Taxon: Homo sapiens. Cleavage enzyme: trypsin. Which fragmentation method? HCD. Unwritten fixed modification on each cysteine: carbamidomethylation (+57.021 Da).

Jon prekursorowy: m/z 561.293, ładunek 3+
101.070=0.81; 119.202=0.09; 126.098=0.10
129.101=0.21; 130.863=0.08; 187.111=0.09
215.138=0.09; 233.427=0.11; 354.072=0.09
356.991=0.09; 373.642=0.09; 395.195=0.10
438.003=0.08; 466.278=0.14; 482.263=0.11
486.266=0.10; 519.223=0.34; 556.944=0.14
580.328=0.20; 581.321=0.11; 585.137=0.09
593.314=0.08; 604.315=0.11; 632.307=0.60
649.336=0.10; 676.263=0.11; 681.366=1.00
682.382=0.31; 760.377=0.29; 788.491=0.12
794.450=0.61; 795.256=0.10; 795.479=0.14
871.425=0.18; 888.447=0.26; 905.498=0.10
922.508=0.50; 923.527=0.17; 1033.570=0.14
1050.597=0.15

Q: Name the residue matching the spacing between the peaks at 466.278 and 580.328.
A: The spacing comes out at 114.050. That corresponds to asparagine (N), residue mass 114.043.

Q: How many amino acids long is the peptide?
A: Residues: 13.

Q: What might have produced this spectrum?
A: KEM[Oxidation]NIQQLTNYRK (secure, 99%)

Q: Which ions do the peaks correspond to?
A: 466.278 y3 +YRK | 580.328 y4 +N | 681.366 y5 +T | 794.450 y6 +L | 922.508 y7 +Q | 519.223 b4 | 632.307 b5 +I | 760.377 b6 +Q | 129.101 y1-H2O | 905.498 y7-NH3 | 604.315 a5 | 215.138 internal LT | 101.070 Imm-Q

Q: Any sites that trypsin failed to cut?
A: After K1 and R12; 2 in total.

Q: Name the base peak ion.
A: The ion observed at m/z 681.366 is y5. It represents the last 5 residues (TNYRK), charge 1+.

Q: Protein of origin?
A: Calretinin (CALB2, P22676), residues 233 to 245.

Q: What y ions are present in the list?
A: y3, y4, y5, y6 and y7.